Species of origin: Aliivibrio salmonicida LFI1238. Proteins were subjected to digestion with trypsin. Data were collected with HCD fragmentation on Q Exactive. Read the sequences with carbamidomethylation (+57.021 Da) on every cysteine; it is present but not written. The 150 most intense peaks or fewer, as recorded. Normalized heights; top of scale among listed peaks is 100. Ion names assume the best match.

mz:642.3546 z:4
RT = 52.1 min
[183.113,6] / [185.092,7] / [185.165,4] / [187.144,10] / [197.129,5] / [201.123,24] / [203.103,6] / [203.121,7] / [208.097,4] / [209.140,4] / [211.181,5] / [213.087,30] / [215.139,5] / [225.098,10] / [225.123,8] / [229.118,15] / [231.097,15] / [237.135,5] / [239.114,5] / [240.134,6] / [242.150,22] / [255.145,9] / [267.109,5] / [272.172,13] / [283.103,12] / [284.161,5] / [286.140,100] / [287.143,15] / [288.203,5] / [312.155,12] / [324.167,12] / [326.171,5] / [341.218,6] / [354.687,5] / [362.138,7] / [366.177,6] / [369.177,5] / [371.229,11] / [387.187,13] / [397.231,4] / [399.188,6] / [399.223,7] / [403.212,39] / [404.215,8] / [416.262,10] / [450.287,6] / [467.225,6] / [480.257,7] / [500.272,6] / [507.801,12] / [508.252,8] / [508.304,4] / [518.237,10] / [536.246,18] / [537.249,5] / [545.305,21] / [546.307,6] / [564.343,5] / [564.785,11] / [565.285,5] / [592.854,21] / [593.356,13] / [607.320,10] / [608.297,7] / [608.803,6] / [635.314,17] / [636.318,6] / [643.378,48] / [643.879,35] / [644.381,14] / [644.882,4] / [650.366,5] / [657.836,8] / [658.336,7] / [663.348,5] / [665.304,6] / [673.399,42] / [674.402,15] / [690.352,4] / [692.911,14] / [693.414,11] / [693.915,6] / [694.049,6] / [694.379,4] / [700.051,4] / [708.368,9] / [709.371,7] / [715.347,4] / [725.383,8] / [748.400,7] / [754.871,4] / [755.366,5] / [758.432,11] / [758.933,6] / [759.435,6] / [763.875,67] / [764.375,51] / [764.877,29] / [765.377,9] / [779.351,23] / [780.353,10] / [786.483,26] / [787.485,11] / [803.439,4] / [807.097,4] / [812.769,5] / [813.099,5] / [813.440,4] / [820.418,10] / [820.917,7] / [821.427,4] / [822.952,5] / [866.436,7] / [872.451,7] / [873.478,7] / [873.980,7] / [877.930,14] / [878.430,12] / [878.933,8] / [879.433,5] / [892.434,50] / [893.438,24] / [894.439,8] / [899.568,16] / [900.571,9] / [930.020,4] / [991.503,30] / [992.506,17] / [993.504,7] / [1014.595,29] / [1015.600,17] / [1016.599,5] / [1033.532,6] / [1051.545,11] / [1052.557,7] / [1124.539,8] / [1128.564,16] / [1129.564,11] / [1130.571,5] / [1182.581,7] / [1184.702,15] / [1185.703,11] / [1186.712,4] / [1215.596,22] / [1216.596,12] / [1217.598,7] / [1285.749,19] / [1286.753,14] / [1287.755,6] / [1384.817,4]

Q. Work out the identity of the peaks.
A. 288.203 y2, 416.262 y3, 545.305 y4, 673.399 y5, 786.483 y6, 899.568 y7, 450.287 y7++, 1014.595 y8, 507.801 y8++, 564.343 y9++, 1184.702 y10, 592.854 y10++, 1285.749 y11, 1384.817 y12, 692.911 y12++, 758.432 y13++, 822.952 y14++, 873.478 y15++, 930.020 y16++, 242.150 b2, 341.218 b3, 607.320 b5, 708.368 b6, 354.687 b6++, 1051.545 b9, 1182.581 b10, 225.123 b2-NH3, 690.352 b6-H2O, 803.439 b7-H2O, 1033.532 b9-H2O, 286.140 internal GID, 362.138 internal TEM, 366.177 internal VEH, 371.229 internal IKE, 387.187 internal TGID, 399.223 internal GIDL, 467.225 internal VEHT, 287.143 internal GID 13C, 508.304 y8++ 13C, 546.307 y4 13C, 593.356 y10++ 13C, 674.402 y5 13C, 693.414 y12++ 13C, 693.915 y12++ 13C2, 709.371 b6 13C, 758.933 y13++ 13C, 759.435 y13++ 13C2, 787.485 y6 13C, 873.980 y15++ 13C, 900.571 y7 13C, 1015.600 y8 13C, 1016.599 y8 13C2, 1052.557 b9 13C, 1185.703 y10 13C, 1186.712 y10 13C2, 1286.753 y11 13C, 1287.755 y11 13C2

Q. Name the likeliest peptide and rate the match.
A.
1) IQVEHTITEMVTGIDLIKEQLR: 99%

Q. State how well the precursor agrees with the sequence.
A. The m/z calculates to 642.3532, so the error is +2.2 ppm.

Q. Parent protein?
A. Biotin carboxylase (accC, B6ENA2), residues 293 to 314.

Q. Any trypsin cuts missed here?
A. Cleavage was missed after K18, for a total of 1.